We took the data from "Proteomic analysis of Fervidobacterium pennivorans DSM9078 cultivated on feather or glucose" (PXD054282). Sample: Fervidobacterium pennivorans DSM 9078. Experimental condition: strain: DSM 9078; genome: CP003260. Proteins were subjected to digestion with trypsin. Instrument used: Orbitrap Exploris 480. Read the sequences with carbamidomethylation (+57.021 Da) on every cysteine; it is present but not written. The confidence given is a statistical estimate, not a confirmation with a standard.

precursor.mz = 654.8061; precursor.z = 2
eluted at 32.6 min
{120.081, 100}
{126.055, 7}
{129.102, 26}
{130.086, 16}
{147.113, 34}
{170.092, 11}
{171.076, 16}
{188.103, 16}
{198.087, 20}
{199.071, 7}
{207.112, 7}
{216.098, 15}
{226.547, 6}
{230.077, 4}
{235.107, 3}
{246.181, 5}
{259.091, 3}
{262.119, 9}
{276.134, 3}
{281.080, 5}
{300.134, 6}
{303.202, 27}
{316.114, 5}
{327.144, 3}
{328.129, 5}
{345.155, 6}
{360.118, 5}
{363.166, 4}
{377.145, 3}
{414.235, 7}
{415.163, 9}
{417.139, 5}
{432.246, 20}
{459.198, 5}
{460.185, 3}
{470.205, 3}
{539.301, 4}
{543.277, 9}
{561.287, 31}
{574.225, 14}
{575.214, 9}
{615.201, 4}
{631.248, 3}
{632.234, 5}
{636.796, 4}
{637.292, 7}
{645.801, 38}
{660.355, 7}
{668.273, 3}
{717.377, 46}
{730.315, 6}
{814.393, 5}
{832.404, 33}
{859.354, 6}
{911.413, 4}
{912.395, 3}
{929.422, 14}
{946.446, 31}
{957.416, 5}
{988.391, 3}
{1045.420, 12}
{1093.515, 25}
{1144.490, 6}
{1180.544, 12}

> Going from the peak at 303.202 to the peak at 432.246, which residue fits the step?
Between the peaks lies a gap of 129.044, matching glutamate (E), for which the residue mass is 129.043.

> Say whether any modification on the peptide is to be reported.
No modifications to list.

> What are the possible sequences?
QSFNDGVEEGVK
Confidence in the match: 99%

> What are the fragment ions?
y1 147.113 | y2 246.181 | y3 303.202 | y4 432.246 | y5 561.287 | y6 660.355 | y7 717.377 | y8 832.404 | y9 946.446 | y10 1093.515 | y11 1180.544 | b2 216.098 | b3 363.166 | y1-H2O 129.102 | y1-NH3 130.086 | y4-H2O 414.235 | y5-H2O 543.277 | y8-H2O 814.393 | y9-NH3 929.422 | b2-H2O 198.087 | b2-NH3 199.071 | b3-H2O 345.155 | b4-H2O 459.198 | b4-NH3 460.185 | b5-H2O 574.225 | b5-NH3 575.214 | b6-H2O 631.248 | b6-NH3 632.234 | b7-H2O 730.315 | b8-H2O 859.354 | b9-H2O 988.391 | b10-H2O 1045.420 | b11-H2O 1144.490 | a2 188.103 | parent-H2O++ 645.801 | internal SF-CO 207.112 | internal ND 230.077 | internal SF 235.107 | internal EE 259.091 | internal FN 262.119 | internal EEG 316.114 | internal FND 377.145 | imm. F 120.081

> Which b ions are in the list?
b2 and b3.

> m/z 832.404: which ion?
Assignment for m/z 832.404: y8, i.e. the last 8 residues (DGVEEGVK), charge 1+.

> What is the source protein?
Glutamyl-tRNA(Gln) amidotransferase subunit A (gatA, H9UEJ7), residues 251 to 262.

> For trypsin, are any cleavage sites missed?
Zero missed sites.